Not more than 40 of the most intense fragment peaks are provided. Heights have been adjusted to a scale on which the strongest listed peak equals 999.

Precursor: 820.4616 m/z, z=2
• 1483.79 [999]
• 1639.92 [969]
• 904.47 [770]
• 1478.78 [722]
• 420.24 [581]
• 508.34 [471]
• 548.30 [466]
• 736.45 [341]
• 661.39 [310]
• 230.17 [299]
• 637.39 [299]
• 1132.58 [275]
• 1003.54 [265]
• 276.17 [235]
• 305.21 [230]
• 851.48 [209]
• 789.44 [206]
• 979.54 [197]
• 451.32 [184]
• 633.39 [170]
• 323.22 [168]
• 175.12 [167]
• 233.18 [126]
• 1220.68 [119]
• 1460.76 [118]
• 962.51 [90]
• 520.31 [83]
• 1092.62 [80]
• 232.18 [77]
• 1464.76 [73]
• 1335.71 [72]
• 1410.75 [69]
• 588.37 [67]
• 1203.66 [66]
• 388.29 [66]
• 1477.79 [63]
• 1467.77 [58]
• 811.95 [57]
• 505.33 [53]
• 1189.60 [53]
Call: [+304.2071]-DQIQDVEGK[+304.2071]
Est. probability: 0.99
Elemental formula: C58[13C]14H120N14[15N]4O24
Calculated monoisotopic mass: 1638.9074 Da
Precursor mass error: +0.8 ppm
Share of listed intensity explained: 65%
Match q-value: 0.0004
Protein: Leucine-rich repeat flightless-interacting protein 1 (LRRFIP1, Q32MZ4)
Taxon: Homo sapiens
Neutral mass: 1638.909 Da
Labelled peaks: {"tag ion": 305.21, "b1": 420.24, "y1": 451.32, "y2": 508.34, "a2": 520.31, "b2": 548.30, "a3": 633.39, "y3": 637.39, "b3": 661.39, "y4": 736.45, "b4": 789.44, "prec-NH3²⁺": 811.95, "y5": 851.48, "b5": 904.47, "y6-NH3": 962.51, "y6": 979.54, "b6": 1003.54, "y7": 1092.62, "b7": 1132.58, "b8": 1189.60, "y8-NH3": 1203.66, "y8": 1220.68, "prec": 1639.92}

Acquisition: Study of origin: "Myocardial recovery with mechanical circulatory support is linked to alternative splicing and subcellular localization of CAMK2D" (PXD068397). Biological source: Homo sapiens. Proteolysis: trypsin. Measured on Q Exactive HF-X. Fragment m/z values are singly charged equivalents where a charge could be assigned, and as recorded otherwise.